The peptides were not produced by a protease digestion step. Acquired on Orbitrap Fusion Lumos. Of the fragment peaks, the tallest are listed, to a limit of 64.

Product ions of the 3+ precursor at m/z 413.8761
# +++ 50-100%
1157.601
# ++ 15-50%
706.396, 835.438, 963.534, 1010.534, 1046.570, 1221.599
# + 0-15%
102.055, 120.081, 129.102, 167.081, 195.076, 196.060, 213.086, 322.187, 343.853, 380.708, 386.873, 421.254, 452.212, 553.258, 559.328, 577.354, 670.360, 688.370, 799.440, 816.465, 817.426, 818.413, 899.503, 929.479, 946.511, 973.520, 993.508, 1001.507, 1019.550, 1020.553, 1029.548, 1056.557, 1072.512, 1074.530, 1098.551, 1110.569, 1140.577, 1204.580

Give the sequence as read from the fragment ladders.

The precursor ion (m/z 413.8761, charge 3+) has a neutral mass of 1238.606 Da.

y ladder from the C-terminus, baseline water + proton = 19.018:
y2 322.187: +303.169 = a gap, perhaps F + R
y3 421.254: +99.067 = V
y4 577.354: +156.100 = R
y5 706.396: +129.042 = E
y6 835.438: +129.042 = E
y7 963.534: +128.096 = K
y8 1110.569: +147.035 = M(+15.99)
Whole peptide (MH+) minus the last y ion: 129.04 = E

The steps fix EM[Oxidation]KEERV(303.169 Da), where a mass stands for residues that they leave open.

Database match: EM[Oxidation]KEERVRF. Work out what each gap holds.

The gap of 303.169 is RF, calculated 303.170.
Calculated mass 1238.608 Da; observed 1238.606 Da.

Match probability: 0.99
Matched peaks:
322.187 → y2
421.254 → y3
577.354 → y4
706.396 → y5
835.438 → y6
963.534 → y7
1110.569 → y8
1074.530 → b8
817.426 → y6-H2O
818.413 → y6-NH3
946.511 → y7-NH3
1046.570 → y8-CH4SO
213.086 → b2-CH4SO
1010.534 → b8-CH4SO
102.055 → a1
120.081 → imm F